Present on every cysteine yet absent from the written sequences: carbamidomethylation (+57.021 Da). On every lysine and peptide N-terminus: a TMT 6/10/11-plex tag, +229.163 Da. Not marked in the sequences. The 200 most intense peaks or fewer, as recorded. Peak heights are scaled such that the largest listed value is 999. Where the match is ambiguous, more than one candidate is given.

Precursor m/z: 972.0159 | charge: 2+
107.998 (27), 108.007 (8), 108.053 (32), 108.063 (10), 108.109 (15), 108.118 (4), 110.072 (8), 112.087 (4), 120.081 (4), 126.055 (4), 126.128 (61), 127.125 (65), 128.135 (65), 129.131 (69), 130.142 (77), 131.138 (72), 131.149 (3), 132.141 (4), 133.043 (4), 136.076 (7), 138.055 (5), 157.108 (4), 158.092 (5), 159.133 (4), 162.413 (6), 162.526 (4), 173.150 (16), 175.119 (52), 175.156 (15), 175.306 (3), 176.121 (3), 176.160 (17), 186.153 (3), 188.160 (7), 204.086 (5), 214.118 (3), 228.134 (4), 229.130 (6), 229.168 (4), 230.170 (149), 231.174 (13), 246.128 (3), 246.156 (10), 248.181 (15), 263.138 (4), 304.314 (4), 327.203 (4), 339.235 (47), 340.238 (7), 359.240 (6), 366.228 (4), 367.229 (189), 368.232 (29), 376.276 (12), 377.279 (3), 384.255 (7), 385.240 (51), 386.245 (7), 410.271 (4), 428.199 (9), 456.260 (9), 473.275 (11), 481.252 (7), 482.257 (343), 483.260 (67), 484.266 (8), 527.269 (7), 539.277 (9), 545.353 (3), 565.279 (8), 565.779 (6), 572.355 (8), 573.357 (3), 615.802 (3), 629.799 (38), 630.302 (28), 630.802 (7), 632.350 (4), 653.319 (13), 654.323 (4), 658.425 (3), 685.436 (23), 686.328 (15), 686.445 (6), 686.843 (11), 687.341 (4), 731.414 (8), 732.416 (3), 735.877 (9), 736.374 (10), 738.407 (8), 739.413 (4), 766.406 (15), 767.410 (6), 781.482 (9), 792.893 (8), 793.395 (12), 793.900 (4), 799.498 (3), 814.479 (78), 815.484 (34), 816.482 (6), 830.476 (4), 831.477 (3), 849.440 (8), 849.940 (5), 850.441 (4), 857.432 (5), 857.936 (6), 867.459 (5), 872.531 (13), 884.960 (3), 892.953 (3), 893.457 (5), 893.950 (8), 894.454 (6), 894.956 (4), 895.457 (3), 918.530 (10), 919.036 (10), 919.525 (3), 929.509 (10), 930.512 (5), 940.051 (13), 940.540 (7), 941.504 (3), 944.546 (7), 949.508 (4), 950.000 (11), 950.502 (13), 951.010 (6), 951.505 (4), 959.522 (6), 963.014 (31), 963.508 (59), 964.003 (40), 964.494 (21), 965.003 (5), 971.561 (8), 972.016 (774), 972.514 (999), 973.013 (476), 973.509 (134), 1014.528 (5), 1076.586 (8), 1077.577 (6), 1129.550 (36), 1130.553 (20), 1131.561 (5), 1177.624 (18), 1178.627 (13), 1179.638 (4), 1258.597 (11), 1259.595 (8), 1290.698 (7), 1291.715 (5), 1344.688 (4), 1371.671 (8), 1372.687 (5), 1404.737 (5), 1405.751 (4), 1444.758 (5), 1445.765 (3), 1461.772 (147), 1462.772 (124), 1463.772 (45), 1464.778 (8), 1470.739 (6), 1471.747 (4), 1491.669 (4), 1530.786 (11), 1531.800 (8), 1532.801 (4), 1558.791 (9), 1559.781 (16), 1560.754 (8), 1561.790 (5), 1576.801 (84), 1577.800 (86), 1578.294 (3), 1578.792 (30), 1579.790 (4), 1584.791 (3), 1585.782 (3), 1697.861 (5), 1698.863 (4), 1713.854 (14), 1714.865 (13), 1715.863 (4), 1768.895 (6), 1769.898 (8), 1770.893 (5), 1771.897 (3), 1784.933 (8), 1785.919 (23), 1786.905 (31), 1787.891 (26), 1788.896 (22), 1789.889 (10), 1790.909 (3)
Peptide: HN(deam)GNITFDEIVNIAR, firm, 99%
Modifications: deamidation on N2; Formula: C82[13C]4H136N23[15N]O27; Precursor mass error: +3.1 ppm; Matched intensity: 86%; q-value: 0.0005; Precursor neutral mass: 1942.017 Da
Peak identities: 110.072 is Imm-H; 112.087 is Imm-R-NH3; 120.081 is Imm-F; 126.128 is reporter ion; 127.125 is reporter ion; 128.135 is reporter ion; 129.131 is reporter ion; 130.142 is reporter ion; 131.138 is reporter ion; 131.149 is reporter ion; 132.141 is reporter ion isotope; 157.108 is y1-H2O; 158.092 is y1-NH3; 175.119 is y1; 176.121 is y1 isotope; 214.118 is int VN; 228.134 is int NI; 229.130 is y2-NH3; 230.170 is intact tag; 231.174 is intact tag isotope; 246.156 is y2; 327.203 is int IVN; 339.235 is a1; 340.238 is a1 isotope; 359.240 is y3; 367.229 is b1; 368.232 is b1 isotope; 456.260 is y4-NH3; 482.257 is b2; 483.260 is b2 isotope; 484.266 is b2 2nd isotope; 539.277 is b3; 565.279 is b8 2+; 565.779 is b8 2+ isotope; 572.355 is y5; 573.357 is y5 isotope; 629.799 is b9 2+; 630.302 is b9 2+ isotope; 630.802 is b9 2+ 2nd isotope; 653.319 is b4; 654.323 is b4 isotope; 685.436 is y6; 686.445 is y6 isotope; 735.877 is b11 2+; 736.374 is b11 2+ isotope; 738.407 is a5; 739.413 is a5 isotope; 766.406 is b5; 767.410 is b5 isotope; 792.893 is b12 2+; 793.395 is b12 2+ isotope; 793.900 is b12 2+ 2nd isotope; 814.479 is y7; 815.484 is y7 isotope; 816.482 is y7 2nd isotope; 849.440 is b13 2+; 849.940 is b13 2+ isotope; 850.441 is b13 2+ 2nd isotope; 867.459 is b6; 884.960 is b14 2+; 929.509 is y8; 930.512 is y8 isotope; 963.014 is precursor-H2O 2+; 963.508 is precursor-NH3 2+; 964.003 is precursor-NH3 2+ isotope; 972.016 is precursor 2+; 972.514 is precursor 2+ isotope; 973.013 is precursor 2+ 2nd isotope; 973.509 is precursor 2+ 3rd isotope; 1014.528 is b7; 1076.586 is y9; 1129.550 is b8; 1130.553 is b8 isotope; 1131.561 is b8 2nd isotope; 1177.624 is y10; 1178.627 is y10 isotope; 1179.638 is y10 2nd isotope; 1258.597 is b9; 1259.595 is b9 isotope; 1290.698 is y11; 1371.671 is b10; 1404.737 is y12; 1405.751 is y12 isotope; 1444.758 is y13-NH3; 1445.765 is y13-NH3 isotope; 1461.772 is y13; 1462.772 is y13 isotope; 1463.772 is y13 2nd isotope; 1464.778 is y13 3rd isotope; 1470.739 is b11; 1471.747 is b11 isotope; 1558.791 is y14-H2O; 1559.781 is y14-NH3; 1576.801 is y14; 1577.800 is y14 isotope; 1578.792 is y14 2nd isotope; 1579.790 is y14 3rd isotope; 1584.791 is b12; 1585.782 is b12 isotope; 1697.861 is b13; 1698.863 is b13 isotope; 1768.895 is b14; 1769.898 is b14 isotope; 1770.893 is b14 2nd isotope; 1771.897 is b14 3rd isotope

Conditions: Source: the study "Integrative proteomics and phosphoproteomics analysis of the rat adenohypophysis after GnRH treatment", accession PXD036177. Source species: Rattus norvegicus. Experimental condition: material: adenohypophysis; multiplexed conditions: negative control and GnRH (gonadorelin) treated. Proteolysis: trypsin. Note that the data were acquired on Q Exactive HF with HCD fragmentation.